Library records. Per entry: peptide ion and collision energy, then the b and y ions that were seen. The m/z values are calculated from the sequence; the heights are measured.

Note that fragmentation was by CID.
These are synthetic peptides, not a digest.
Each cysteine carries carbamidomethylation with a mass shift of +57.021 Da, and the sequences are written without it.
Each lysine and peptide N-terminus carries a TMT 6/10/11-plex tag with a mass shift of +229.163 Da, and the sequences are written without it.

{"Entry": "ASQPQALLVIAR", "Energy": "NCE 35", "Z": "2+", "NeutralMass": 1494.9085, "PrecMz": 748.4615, "peak_list": [[301.207, 17, "b1"], [342.742, 4, "y6++"], [359.240, 9, "y3"], [378.261, 2, "y7++"], [388.239, 12, "b2"], [442.290, 2, "y8++"], [458.309, 16, "y4"], [490.816, 7, "y9++"], [516.298, 46, "b3"], [554.846, 4, "y10++"], [571.393, 9, "y5"], [598.362, 5, "y11++"], [613.351, 6, "b4"], [684.477, 23, "y6"], [741.409, 5, "b5"], [755.514, 4, "y7"], [812.446, 19, "b6"], [883.572, 6, "y8"], [925.530, 22, "b7"], [980.625, 100, "y9"], [1038.615, 25, "b8"], [1108.684, 16, "y10"], [1137.683, 22, "b9"], [1195.716, 29, "y11"], [1250.767, 6, "b10"], [1321.804, 15, "b11"]]}

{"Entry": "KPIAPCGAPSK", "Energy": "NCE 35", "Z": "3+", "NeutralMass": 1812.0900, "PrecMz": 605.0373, "peak_list": [[280.684, 12, "y3++"], [294.218, 8, "b1++"], [316.202, 1, "y4++"], [342.744, 3, "b2++"], [376.276, 16, "y1"], [399.286, 32, "b3++"], [424.729, 2, "y6++"], [434.805, 52, "b4++"], [463.308, 10, "y2"], [473.255, 25, "y7++"], [483.331, 8, "b5++"], [508.773, 5, "y8++"], [560.361, 100, "y3"], [563.346, 26, "b6++"], [565.315, 3, "y9++"], [587.428, 34, "b1"], [591.857, 31, "b7++"], [613.842, 19, "y10++"], [627.376, 78, "b8++"], [631.398, 7, "y4"], [675.902, 1, "b9++"], [684.481, 2, "b2"], [688.419, 22, "y5"], [719.418, 3, "b10++"], [797.565, 10, "b3"], [848.450, 6, "y6"], [868.602, 38, "b4"], [945.503, 30, "y7"], [1016.540, 4, "y8"], [1226.677, 4, "y10"], [1253.744, 3, "b8"]]}

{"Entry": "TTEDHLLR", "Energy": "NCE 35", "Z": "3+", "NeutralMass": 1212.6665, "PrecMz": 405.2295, "peak_list": [[175.119, 25, "y1"], [201.147, 6, "y3++"], [269.677, 30, "y4++"], [288.203, 18, "y2"], [327.190, 54, "y5++"], [331.218, 4, "b1"], [391.711, 100, "y6++"], [401.287, 17, "y3"], [432.266, 6, "b2"], [442.235, 5, "y7++"], [463.743, 10, "b6++"], [520.285, 14, "b7++"], [538.346, 6, "y4"], [561.308, 24, "b3"], [653.373, 6, "y5"], [676.335, 21, "b4"], [813.394, 1, "b5"]]}

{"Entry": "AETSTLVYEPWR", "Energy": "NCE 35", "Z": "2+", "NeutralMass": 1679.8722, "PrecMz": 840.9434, "peak_list": [[301.207, 17, "b1"], [361.198, 2, "y2"], [430.250, 30, "b2"], [458.251, 100, "y3"], [531.298, 17, "b3"], [532.282, 4, "y8++"], [587.294, 8, "y4"], [618.330, 14, "b4"], [690.843, 7, "y11++"], [719.377, 30, "b5"], [750.357, 25, "y5"], [849.425, 11, "y6"], [931.530, 79, "b7"], [962.509, 15, "y7"], [1063.557, 13, "y8"], [1094.593, 31, "b8"], [1150.589, 24, "y9"], [1223.636, 96, "b9"], [1251.637, 32, "y10"], [1320.688, 1, "b10"], [1380.679, 16, "y11"], [1506.768, 9, "b11"]]}

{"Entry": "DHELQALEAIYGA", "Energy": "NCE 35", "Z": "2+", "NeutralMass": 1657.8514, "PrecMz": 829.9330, "peak_list": [[310.140, 1, "y3"], [462.243, 6, "b6++"], [518.785, 4, "b7++"], [583.306, 20, "b8++"], [611.299, 1, "b3"], [618.825, 100, "b9++"], [675.367, 31, "b10++"], [724.383, 2, "b4"], [756.898, 14, "b11++"], [785.409, 11, "b12++"], [852.441, 2, "b5"], [923.478, 3, "b6"], [1036.562, 3, "b7"], [1165.605, 3, "b8"], [1236.642, 3, "b9"], [1349.726, 2, "b10"]]}

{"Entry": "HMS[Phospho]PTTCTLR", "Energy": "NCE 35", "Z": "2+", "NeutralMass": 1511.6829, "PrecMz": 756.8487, "peak_list": [[288.203, 2, "y2"], [367.229, 11, "b1"], [376.192, 7, "y6++"], [389.251, 3, "y3"], [424.718, 1, "y7++"], [482.712, 2, "b6++"], [498.270, 9, "b2"], [508.218, 1, "y8++"], [549.281, 13, "y4"], [562.727, 2, "b7++"], [573.738, 2, "y9++"], [613.251, 4, "b8++"], [650.329, 9, "y5"], [665.268, 5, "b3"], [669.793, 5, "b9++"], [848.429, 100, "y7"], [863.368, 2, "b5"], [1015.428, 4, "y8"], [1146.468, 3, "y9"], [1338.578, 4, "b9"]]}

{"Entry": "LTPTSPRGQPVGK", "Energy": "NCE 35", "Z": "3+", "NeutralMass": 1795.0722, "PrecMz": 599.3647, "peak_list": [[188.642, 3, "y1++"], [315.213, 18, "y4++"], [343.254, 27, "b1"], [376.276, 10, "y1"], [379.242, 1, "y5++"], [433.297, 25, "y2"], [444.302, 28, "b2"], [485.803, 3, "y7++"], [491.798, 27, "b7++"], [520.309, 9, "b8++"], [532.366, 11, "y3"], [534.330, 14, "y8++"], [541.355, 4, "b3"], [577.846, 21, "y9++"], [584.338, 66, "b9++"], [628.370, 7, "y10++"], [629.418, 46, "y4"], [632.864, 3, "b10++"], [642.402, 8, "b4"], [676.896, 100, "y11++"], [682.398, 4, "b11++"], [710.909, 13, "b12++"], [727.420, 81, "y12++"], [729.434, 24, "b5"], [757.477, 2, "y5"], [814.498, 18, "y6"], [826.487, 2, "b6"], [982.588, 4, "b7"], [1039.610, 2, "b8"], [1067.652, 1, "y8"]]}

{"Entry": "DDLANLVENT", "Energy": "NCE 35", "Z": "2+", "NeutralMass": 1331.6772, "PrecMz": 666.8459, "peak_list": [[234.108, 11, "y2"], [345.197, 20, "b1"], [363.151, 24, "y3"], [460.224, 1, "b2"], [462.219, 12, "y4"], [573.308, 8, "b3"], [575.304, 4, "y5"], [644.345, 21, "b4"], [689.346, 11, "y6"], [758.388, 17, "b5"], [760.384, 4, "y7"], [871.472, 55, "b6"], [873.468, 3, "y8"], [970.541, 100, "b7"], [988.495, 3, "y9"], [1099.583, 57, "b8"]]}

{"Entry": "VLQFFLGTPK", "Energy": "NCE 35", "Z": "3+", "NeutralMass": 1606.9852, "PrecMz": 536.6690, "peak_list": [[237.168, 16, "y2++"], [287.692, 4, "y3++"], [316.202, 1, "y4++"], [329.239, 3, "b1"], [372.744, 3, "y5++"], [376.276, 22, "y1"], [442.323, 3, "b2"], [446.279, 4, "y6++"], [473.328, 100, "y2"], [519.813, 16, "y7++"], [570.381, 13, "b3"], [574.376, 7, "y3"], [583.842, 1, "y8++"], [631.398, 18, "y4"], [640.384, 4, "y9++"], [717.450, 29, "b4"], [744.482, 1, "y5"], [864.518, 38, "b5"], [977.602, 19, "b6"], [1034.624, 4, "b7"], [1135.671, 3, "b8"]]}

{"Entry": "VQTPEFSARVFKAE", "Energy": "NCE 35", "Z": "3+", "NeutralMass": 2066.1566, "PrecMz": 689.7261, "peak_list": [[329.239, 10, "b1"], [457.297, 12, "b2"], [489.800, 1, "y6++"], [525.319, 6, "y7++"], [558.345, 17, "b3"], [568.835, 4, "y8++"], [576.355, 11, "y3"], [623.343, 15, "b9++"], [642.369, 100, "y9++"], [655.398, 1, "b4"], [672.877, 3, "b10++"], [706.890, 2, "y10++"], [723.424, 18, "y4"], [746.411, 1, "b11++"], [755.417, 29, "y11++"], [784.440, 44, "b5"], [805.941, 16, "y12++"], [822.492, 15, "y5"], [869.970, 39, "y13++"], [925.040, 1, "b12++"], [931.509, 7, "b6"], [1018.541, 3, "b7"], [1089.578, 2, "b8"], [1509.826, 3, "y11"]]}

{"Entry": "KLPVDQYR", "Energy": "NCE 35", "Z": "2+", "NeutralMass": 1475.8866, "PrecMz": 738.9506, "peak_list": [[338.182, 2, "y2"], [448.820, 9, "b4++"], [466.241, 74, "y3"], [506.334, 35, "b5++"], [570.363, 12, "b6++"], [581.268, 3, "y4"], [587.428, 27, "b1"], [651.895, 11, "b7++"], [680.336, 1, "y5"], [700.512, 27, "b2"], [777.389, 19, "y6"], [890.473, 16, "y7"], [896.633, 4, "b4"], [1011.660, 100, "b5"], [1139.719, 3, "b6"], [1302.782, 9, "b7"]]}